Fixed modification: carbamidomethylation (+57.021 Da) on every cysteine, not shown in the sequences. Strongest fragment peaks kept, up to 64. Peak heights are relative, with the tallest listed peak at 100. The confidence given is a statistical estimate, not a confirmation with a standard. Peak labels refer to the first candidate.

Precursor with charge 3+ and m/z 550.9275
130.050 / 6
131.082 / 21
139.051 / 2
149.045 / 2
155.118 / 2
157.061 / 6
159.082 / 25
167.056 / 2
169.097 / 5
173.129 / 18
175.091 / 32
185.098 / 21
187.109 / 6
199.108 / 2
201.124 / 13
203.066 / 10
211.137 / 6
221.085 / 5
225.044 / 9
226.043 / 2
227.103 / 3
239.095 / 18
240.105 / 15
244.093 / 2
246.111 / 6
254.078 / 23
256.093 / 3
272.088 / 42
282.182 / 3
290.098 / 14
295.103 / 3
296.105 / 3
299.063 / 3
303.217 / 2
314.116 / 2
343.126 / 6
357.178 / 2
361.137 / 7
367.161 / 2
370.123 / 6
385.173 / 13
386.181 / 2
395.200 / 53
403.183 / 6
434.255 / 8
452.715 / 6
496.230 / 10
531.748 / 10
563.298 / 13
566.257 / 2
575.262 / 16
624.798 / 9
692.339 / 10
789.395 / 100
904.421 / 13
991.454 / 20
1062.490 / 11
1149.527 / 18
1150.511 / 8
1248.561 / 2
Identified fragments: y2 at 303.217, y3 at 434.255, y4 at 563.298, y5 at 692.339, y6 at 789.395, y6(2+) at 395.200, y7 at 904.421, y7(2+) at 452.715, y8 at 991.454, y8(2+) at 496.230, y9 at 1062.490, y9(2+) at 531.748, y10 at 1149.527, y10(2+) at 575.262, y11(2+) at 624.798, b2 at 203.066, b3 at 290.098, b4 at 403.183, y10-H2O(2+) at 566.257, b3-H2O at 272.088, b4-H2O at 385.173, int. VS-H2O at 169.097, int. SL-CO at 173.129, int. VS at 187.109, int. PE-CO at 199.108, int. SL at 201.124, int. PE at 227.103, int. SAS at 246.111, int. SASD at 361.137
Possible identities:
1) DSSLVSASDPEEMKR | 0.99
Mods: none
Monoisotopic mass: 1649.7567 Da
Error: +2.4 ppm
Cleavages seen: 12 of 14
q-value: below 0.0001

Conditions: Species of origin: Brucella abortus. Experimental condition: strain: 104-M; material: cells. Proteolysis was carried out with trypsin. The mass spectrometer used for acquisition was Q Exactive.